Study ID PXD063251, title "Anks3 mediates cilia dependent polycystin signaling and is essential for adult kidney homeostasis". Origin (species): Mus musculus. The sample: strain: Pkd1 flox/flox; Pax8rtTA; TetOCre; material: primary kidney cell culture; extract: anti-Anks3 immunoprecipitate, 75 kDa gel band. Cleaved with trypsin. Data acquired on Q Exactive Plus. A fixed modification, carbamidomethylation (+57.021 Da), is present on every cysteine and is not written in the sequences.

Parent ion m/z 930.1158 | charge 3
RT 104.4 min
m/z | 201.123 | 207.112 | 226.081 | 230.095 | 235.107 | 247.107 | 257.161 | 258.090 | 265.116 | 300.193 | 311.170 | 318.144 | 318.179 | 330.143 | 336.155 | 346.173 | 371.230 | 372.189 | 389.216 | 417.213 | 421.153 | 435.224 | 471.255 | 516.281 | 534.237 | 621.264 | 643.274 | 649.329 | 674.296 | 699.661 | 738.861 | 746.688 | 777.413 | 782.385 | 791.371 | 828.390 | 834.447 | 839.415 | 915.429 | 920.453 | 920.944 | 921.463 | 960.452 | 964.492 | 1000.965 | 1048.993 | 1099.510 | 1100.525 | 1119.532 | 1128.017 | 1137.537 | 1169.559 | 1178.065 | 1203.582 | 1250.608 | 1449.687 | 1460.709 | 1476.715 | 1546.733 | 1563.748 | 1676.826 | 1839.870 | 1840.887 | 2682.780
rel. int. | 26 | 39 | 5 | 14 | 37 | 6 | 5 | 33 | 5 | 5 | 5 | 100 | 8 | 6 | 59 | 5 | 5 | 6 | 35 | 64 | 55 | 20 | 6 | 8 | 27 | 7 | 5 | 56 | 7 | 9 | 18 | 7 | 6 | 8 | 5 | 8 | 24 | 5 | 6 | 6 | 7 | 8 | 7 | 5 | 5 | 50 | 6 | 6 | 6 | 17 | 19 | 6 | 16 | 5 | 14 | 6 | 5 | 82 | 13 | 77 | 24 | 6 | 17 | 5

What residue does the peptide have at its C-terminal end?
It is lysine (K).

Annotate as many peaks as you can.
389.216 y3 +NQK; 649.329 y5 +PY; 834.447 y7 +GK; 1137.537 y9 +CE[Methyl]; 1250.608 y10 +L; 1476.715 y12 +PE; 738.861 y12²⁺; 1563.748 y13 +S; 782.385 y13²⁺; 1676.826 y14 +I; 920.453 y15²⁺ +Y; 1048.993 y17²⁺ +PC; 1099.510 y18²⁺ +T; 1128.017 y19²⁺ +G; 235.107 b2 +AY; 336.155 b3 +T; 435.224 b4 +V; 257.161 y2-H2O; 372.189 y3-NH3; 1119.532 y9-H2O; 1546.733 y13-NH3; 318.144 b3-H2O; 417.213 b4-H2O; 516.281 b5-H2O; 207.112 a2; 201.123 internal TV; 230.095 internal PC-CO; 247.107 internal YT-H2O; 258.090 internal PC; 265.116 internal YT; 300.193 internal TVV; 421.153 internal PCY; 534.237 internal PCYI; 643.274 internal PELCE[Methyl]

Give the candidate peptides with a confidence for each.
AYTVVGTPCYISPELCE[Methyl]GKPYNQK
Match confidence: 90%
Alternatives: none found

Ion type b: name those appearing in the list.
b2, b3 and b4.

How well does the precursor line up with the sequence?
+0.3 ppm, based on a calculated m/z of 930.1155.